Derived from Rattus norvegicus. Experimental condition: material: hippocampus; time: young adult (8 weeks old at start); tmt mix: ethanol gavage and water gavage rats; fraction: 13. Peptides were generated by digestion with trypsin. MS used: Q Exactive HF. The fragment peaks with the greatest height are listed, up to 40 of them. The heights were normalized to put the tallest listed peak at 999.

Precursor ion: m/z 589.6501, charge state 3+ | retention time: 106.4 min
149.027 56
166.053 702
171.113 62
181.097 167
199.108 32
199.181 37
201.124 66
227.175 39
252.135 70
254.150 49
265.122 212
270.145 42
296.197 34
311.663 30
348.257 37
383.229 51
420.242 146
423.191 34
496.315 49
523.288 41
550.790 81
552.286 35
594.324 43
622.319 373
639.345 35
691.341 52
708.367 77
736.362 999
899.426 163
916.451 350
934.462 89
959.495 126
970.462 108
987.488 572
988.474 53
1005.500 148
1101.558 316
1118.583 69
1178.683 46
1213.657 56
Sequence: [TMTpro]-DMANPTALLLSAVM[Oxidation] (near certain, 99%)
PTMs: a TMTpro tag on the N-terminus and oxidation on M14 | Formula: C70[13C]7H132N16[15N]2O24S2 | Monoisotopic mass: 1765.9279 Da | Bonds covered: 9 of 13 | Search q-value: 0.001 | Organism: Rattus norvegicus | Cleavage: one end was not made by the enzyme | Residues the ladder does not order: M2-A3, P5-T6, S11-A12
Fragment ions: 166.053 = y_1, 265.122 = y_2, 423.191 = y_4, 420.242 = b_1, 622.319 = b_3, 736.362 = b_4, 934.462 = b_6, 1005.500 = b_7, 1118.583 = b_8, 201.124 = y_2-CH4SO, 916.451 = b_6-H2O, 987.488 = b_7-H2O, 988.474 = b_7-NH3, 1101.558 = b_8-NH3, 1213.657 = b_9-H2O, 523.288 = a_2, 594.324 = a_3, 708.367 = a_4, 171.113 = AV internal, 181.097 = PT-H2O internal, 199.108 = PT internal, 199.181 = LL-CO internal, 227.175 = LL internal, 252.135 = PTA-H2O internal, 270.145 = PTA internal, 383.229 = PTAL internal, 496.315 = PTALL internal